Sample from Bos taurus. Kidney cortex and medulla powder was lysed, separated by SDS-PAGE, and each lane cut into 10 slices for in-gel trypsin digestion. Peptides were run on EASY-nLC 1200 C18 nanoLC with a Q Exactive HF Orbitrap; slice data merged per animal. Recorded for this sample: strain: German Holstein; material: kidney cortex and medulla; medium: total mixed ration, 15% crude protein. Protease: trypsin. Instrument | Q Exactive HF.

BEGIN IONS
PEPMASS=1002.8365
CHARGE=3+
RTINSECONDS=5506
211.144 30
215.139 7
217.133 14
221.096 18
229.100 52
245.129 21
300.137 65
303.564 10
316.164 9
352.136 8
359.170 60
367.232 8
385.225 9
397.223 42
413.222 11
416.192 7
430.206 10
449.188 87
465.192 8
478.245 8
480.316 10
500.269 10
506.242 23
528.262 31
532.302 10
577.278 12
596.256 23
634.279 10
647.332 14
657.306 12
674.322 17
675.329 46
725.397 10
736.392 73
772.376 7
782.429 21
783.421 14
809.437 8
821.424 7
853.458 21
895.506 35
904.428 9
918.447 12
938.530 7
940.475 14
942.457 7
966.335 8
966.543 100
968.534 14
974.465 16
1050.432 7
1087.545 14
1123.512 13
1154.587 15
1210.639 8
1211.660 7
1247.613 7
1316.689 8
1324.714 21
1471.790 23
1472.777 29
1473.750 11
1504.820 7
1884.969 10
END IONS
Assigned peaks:
* 221.10 = y2 +AM
* 352.14 = y3 +M
* 449.19 = y4 +P
* 596.26 = y5 +F
* 1123.51 = y9
* 211.14 = b2 +LP
* 480.32 = b5 +LGV
* 725.40 = b7 +C[+71.0371]A
* 782.43 = b8 +G
* 895.51 = b9 +I
* 966.54 = b10 +A
* 1324.71 = b13 +PFN
* 1471.79 = b14 +F
* 300.14 = internal PAM
* 316.16 = internal APF
* 359.17 = internal PFN
* 367.23 = internal PLGV
* 397.22 = internal PLW
* 413.22 = internal PAMI
* 430.21 = internal APFN
* 465.19 = internal WMF
* 506.24 = internal PFNF
* 528.26 = internal PLWM
* 675.33 = internal PLWMF
Call: LPLGVC[+71.0371]AGIAPFNFPAMIPLWMFPMAM (99%)
Modifications: propionamide on C6
Elemental formula: C144H216N30O30S5
Intensity explained: 56%
Cleavages seen: 13 of 26
From protein: Methylmalonate-semialdehyde/malonate-semialdehyde dehydrogenase [acylating], mitochondrial (ALDH6A1, Q07536)
Protein positions: 176-202
Specificity: one end was not made by the enzyme
Order taken from the database: L1-P2, L3-V5, C6-A7, P11-N13, P15-I18, P19-M22, A26-M27